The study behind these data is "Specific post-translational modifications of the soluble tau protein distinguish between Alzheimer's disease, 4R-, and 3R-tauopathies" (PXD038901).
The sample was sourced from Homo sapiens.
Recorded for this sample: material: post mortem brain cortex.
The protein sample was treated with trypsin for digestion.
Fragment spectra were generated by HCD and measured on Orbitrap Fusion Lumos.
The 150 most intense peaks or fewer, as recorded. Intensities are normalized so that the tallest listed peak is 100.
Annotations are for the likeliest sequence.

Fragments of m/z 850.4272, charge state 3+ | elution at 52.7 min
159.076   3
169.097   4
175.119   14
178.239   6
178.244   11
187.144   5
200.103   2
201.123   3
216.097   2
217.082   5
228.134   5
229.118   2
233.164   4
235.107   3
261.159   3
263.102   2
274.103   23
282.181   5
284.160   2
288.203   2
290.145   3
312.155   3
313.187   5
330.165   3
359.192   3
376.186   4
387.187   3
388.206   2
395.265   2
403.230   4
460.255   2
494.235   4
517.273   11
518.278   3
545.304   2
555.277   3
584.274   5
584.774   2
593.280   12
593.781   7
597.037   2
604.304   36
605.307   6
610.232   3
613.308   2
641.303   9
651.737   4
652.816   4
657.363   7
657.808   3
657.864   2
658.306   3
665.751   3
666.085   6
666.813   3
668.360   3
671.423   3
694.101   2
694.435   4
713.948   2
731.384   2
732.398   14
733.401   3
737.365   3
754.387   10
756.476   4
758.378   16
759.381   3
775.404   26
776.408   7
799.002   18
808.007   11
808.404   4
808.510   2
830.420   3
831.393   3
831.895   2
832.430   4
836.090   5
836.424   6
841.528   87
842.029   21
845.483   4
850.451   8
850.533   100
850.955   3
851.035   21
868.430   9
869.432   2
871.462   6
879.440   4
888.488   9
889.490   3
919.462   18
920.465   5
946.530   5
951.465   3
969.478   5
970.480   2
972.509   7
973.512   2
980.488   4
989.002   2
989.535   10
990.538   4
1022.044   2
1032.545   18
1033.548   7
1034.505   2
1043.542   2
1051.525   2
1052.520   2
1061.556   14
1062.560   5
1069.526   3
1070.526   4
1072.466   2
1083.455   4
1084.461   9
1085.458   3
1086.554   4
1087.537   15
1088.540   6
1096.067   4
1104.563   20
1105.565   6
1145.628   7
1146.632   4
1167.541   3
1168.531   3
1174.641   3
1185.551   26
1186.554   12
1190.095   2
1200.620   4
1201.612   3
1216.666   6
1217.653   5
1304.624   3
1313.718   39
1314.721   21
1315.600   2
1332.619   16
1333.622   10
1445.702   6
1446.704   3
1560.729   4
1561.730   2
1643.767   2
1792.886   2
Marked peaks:
ion	m/z
y(1)	175.119
internal-LD-CO	201.123
internal-NT	216.097
internal-TD	217.082
b(2)	228.134
internal-LD	229.118
internal-FL-CO	233.164
internal-DF-CO	235.107
internal-FL	261.159
internal-DF	263.102
y(2)	290.145
internal-LDT-H2O	312.155
internal-LDT	330.165
internal-DFL	376.186
y(6)++	388.206
y(3)	403.230
b(4)	494.235
y(4)	517.273
y(4) isotope	518.278
b(10)-H2O++	584.274
b(10)-H2O++ isotope	584.774
b(10)++	593.280
b(10)++ isotope	593.781
y(5)	604.304
y(5) isotope	605.307
a(5)	613.308
b(5)	641.303
b(11)-H2O++	657.808
b(11)-H2O++ isotope	658.306
b(11)++	666.813
b(6)-NH3	737.365
b(6)	754.387
y(6)-NH3	758.378
y(6)-NH3 isotope	759.381
y(6)	775.404
y(6) isotope	776.408
b(14)++	831.393
b(14)++ isotope	831.895
b(7)	868.430
b(7) isotope	869.432
y(7)-NH3	871.462
y(7)	888.488
y(7) isotope	889.490
b(8)-H2O	951.465
b(8)	969.478
b(8) isotope	970.480
y(8)-NH3	972.509
y(8)-NH3 isotope	973.512
y(8)	989.535
y(8) isotope	990.538
b(9)-H2O	1052.520
b(9)	1070.526
y(9)-H2O	1086.554
y(9)-NH3	1087.537
y(9)-NH3 isotope	1088.540
y(9)	1104.563
y(9) isotope	1105.565
b(10)-H2O	1167.541
b(10)-NH3	1168.531
b(10)	1185.551
b(10) isotope	1186.554
y(10)-NH3	1200.620
y(10)-NH3 isotope	1201.612
y(10)	1217.653
a(11)	1304.624
b(11)-NH3	1315.600
b(11)	1332.619
b(11) isotope	1333.622
b(12)	1445.702
b(12) isotope	1446.704
b(13)	1560.729
b(13) isotope	1561.730
b(14)-H2O	1643.767
Proposed peptide: LNEHFLNTTDFLDTIK[+43.0058]SNLDR
Match confidence: 90%
Not ruled out: none close
Mods: carbamylation on K16
Calculated monoisotopic mass: 2548.2558 Da
Error: +1.6 ppm
Explained intensity: 42%
Cleavages seen: 18 of 20
Protein: Isocitrate dehydrogenase [NADP], mitochondrial (IDH2, P48735)
Species: Homo sapiens
Observed mass: 2548.260 Da